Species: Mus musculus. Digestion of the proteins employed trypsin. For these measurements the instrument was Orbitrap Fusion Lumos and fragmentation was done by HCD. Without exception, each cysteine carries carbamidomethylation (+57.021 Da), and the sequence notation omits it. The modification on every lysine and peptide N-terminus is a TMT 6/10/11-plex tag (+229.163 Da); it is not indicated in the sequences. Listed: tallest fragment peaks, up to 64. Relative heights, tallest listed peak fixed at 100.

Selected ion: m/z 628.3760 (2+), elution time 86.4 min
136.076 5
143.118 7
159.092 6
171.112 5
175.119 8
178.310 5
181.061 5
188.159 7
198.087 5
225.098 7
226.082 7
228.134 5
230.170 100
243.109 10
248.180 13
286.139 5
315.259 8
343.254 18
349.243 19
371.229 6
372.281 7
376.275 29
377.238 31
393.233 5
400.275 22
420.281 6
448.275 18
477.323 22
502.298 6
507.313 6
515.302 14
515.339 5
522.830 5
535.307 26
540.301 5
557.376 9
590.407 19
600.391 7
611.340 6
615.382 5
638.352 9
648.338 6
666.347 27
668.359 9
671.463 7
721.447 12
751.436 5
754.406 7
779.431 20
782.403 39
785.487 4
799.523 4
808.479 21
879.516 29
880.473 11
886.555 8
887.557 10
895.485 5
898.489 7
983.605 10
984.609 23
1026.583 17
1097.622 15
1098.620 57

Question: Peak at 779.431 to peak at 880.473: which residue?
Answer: The separation is 101.042, consistent with threonine (T) at residue mass 101.048.

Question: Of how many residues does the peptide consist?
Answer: Length: 7 residues.

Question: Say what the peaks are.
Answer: intact tag = 230.170, a1 = 349.243, y1 = 376.275, b1 = 377.238, a2 = 420.281, b2 = 448.275, y2 = 477.323, a3 = 507.313, b3 = 535.307, y3 = 590.407, a4 = 638.352, b4-18 = 648.338, b4 = 666.347, y4 = 721.447, a5 = 751.436, b5 = 779.431, y5 = 808.479, y6 = 879.516, b6 = 880.473

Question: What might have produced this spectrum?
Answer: FASMLTK
Reliability: 99%
Alternative assignments: n/a

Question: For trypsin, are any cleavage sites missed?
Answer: Count: 0.

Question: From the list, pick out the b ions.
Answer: b1, b2, b3, b4, b5 and b6.

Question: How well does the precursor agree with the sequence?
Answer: theoretical_mz=628.3779; error=-3.0 ppm.